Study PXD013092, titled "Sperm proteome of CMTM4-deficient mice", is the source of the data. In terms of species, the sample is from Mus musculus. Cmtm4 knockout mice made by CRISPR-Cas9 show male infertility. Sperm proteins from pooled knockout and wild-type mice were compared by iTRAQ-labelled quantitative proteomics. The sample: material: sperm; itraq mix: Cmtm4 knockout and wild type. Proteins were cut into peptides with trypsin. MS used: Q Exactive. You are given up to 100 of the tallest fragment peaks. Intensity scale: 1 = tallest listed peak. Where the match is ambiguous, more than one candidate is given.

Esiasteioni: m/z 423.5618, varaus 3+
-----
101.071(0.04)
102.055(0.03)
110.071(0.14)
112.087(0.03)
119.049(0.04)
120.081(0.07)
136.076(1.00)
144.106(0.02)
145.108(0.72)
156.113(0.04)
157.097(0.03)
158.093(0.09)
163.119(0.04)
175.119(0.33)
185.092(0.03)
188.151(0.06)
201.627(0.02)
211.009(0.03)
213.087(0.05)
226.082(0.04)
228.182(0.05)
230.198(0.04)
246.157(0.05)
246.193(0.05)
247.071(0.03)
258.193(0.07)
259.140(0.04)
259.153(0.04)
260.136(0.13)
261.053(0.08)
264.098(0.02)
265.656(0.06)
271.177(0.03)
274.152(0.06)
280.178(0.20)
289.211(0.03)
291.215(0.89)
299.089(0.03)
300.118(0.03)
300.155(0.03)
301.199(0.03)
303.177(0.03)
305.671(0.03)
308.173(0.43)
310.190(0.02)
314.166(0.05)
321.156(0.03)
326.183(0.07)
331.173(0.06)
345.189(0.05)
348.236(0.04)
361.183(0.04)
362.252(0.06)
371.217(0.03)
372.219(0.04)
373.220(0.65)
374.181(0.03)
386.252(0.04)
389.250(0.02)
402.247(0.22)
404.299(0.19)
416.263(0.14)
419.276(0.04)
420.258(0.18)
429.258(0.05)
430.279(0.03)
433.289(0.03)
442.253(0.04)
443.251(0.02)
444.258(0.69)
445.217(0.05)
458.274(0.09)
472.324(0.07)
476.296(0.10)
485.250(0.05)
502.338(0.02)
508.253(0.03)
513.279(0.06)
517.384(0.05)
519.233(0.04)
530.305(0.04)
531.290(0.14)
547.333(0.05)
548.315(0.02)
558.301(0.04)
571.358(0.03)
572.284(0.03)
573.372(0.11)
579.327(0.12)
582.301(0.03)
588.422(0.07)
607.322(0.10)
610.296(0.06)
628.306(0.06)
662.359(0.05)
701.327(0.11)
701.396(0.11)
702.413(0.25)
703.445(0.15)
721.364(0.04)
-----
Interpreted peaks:
101.071 imm Q
102.055 imm E
136.076 imm Y
145.108 whole tag
201.627 y2-H2O++
230.198 a1
258.193 b1
265.656 y3-H2O++
291.215 y1
373.220 b2
402.247 y2-H2O
416.263 a3
420.258 y2
444.258 b3
530.305 y3-H2O
531.290 y3-NH3
548.315 y3
579.327 a4
607.322 b4
662.359 y4
721.364 b5
Candidate: (+144.10)-LDAYNQEK(+144.10), probability 99%
Theoretical neutral mass: 1267.6652 Da | Mass error: -1.3 ppm | Share of listed intensity explained: 51% | Source protein: Farnesyl pyrophosphate synthase (Fdps, Q920E5) | Protein positions: 7-14 | Species: Mus musculus | Observed mass: 1267.664 Da